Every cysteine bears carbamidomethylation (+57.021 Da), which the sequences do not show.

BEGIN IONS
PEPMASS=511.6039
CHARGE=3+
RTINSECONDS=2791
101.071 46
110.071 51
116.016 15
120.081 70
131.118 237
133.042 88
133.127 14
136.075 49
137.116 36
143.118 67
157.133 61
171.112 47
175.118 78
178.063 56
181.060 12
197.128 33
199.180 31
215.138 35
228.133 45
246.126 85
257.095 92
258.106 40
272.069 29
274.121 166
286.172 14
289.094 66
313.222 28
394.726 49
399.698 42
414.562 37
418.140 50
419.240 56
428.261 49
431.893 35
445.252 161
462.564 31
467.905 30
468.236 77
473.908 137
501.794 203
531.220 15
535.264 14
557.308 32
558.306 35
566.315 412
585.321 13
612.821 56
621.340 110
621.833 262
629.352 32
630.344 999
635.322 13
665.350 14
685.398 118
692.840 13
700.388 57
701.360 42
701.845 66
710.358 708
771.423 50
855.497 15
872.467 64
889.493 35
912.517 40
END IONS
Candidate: ICQELTAAARPFR
Confidence: very high, 99%
Molecular formula: C66H109N21O19S
Calculated monoisotopic mass: 1531.7929 Da
Share of listed intensity explained: 74%
Bond coverage: 8 of 12
From protein: Threonine--tRNA ligase, mitochondrial (TARS2, Q9BW92)
Protein positions: 184-196
Observed mass: 1531.790 Da
Fragment assignments: 101.07: immonium Q; 120.08: immonium F; 133.04: immonium C(cam); 175.12: y1; 197.13: LT-H2O internal; 215.14: LT internal; 246.13: a2; 258.11: QE internal; 274.12: b2; 289.09: CQ internal; 394.73: y7++; 418.14: CQE internal; 419.24: y3; 445.25: y8++; 473.91: y12+++; 501.79: y9++; 531.22: b4; 557.31: y10-H2O++; 558.31: y4-NH3; 566.32: y10++; 621.34: y11-H2O++; 621.83: y11-NH3++; 629.35: y5-NH3; 630.34: y11++; 700.39: y6-NH3; 701.36: y12-H2O++; 701.85: y12-NH3++; 710.36: y12++; 771.42: y7-NH3; 872.47: y8-NH3; 889.49: y8

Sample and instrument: The sample was taken from Homo sapiens. The digest was prepared with trypsin. Fragmentation used: HCD.